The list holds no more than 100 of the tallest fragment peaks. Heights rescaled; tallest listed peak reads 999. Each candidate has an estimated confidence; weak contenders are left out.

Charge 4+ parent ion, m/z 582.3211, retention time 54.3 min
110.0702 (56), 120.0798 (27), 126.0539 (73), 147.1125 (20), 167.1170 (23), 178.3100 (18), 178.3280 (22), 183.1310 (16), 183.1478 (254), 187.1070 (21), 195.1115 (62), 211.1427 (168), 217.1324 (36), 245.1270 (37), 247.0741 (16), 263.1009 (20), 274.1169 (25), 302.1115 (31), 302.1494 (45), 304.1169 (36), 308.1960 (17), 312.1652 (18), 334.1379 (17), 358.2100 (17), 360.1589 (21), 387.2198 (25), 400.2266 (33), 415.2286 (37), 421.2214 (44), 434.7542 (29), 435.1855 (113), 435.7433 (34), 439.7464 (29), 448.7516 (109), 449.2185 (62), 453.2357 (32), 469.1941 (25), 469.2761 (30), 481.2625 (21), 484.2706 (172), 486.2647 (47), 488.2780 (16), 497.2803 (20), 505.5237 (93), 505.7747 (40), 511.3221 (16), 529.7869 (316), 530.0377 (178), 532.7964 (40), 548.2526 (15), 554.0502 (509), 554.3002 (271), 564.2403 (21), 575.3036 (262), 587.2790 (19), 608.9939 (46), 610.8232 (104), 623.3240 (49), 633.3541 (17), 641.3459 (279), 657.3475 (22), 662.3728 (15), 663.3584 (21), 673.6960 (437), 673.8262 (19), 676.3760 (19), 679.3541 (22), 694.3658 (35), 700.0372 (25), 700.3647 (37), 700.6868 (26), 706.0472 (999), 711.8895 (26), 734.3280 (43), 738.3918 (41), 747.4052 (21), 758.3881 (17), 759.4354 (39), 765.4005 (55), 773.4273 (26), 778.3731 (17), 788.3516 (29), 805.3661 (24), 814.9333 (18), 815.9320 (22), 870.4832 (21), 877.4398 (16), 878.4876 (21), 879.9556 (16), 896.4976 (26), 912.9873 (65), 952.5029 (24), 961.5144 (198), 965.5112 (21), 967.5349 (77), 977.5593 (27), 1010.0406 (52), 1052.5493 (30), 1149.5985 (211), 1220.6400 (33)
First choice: LPPPPPVLASHAPSSLAAHAGPNK
Match confidence: 99%
Monoisotopic mass: 2325.2593 Da; Precursor error: -1.7 ppm; Explained intensity: 73%; Protein: non-specific serine/threonine protein kinase (FGENESH: predicted gene_6.251, A0A0K3CEV0); Residues: 15-38
Marked peaks: {"147.1125": "y1+", "358.2100": "y3+", "415.2286": "y4+", "486.2647": "y5+", "623.3240": "y6+", "312.1652": "y6++", "694.3658": "y7+", "765.4005": "y8+", "878.4876": "y9+", "439.7464": "y9++", "965.5112": "y10+", "1052.5493": "y11+", "1149.5985": "y12+", "575.3036": "y12++", "1220.6400": "y13+", "610.8232": "y13++", "679.3541": "y14++", "453.2357": "y14+++", "758.3881": "y16++", "814.9333": "y17++", "912.9873": "y19++", "608.9939": "y19+++", "961.5144": "y20++", "641.3459": "y20+++", "1010.0406": "y21++", "673.6960": "y21+++", "505.5237": "y21++++", "706.0472": "y22+++", "529.7869": "y22++++", "738.3918": "y23+++", "554.0502": "y23++++", "211.1427": "b2+", "308.1960": "b3+", "952.5029": "y20-H2O++", "183.1478": "a2+", "167.1170": "internal PP-CO", "195.1115": "internal PP", "110.0702": "imm(H)", "505.7747": "y21++++ iso1", "530.0377": "y22++++ iso1", "554.3002": "y23++++ iso1"}

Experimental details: Species listed for the study: Yarrowia lipolytica and Rhodotorula toruloides. Sample details: strain: IFO0880; material: cells; method: label-free data-dependent acquisition, Orbitrap Fusion Lumos. Proteolysis: trypsin. Fragmentation technique: HCD.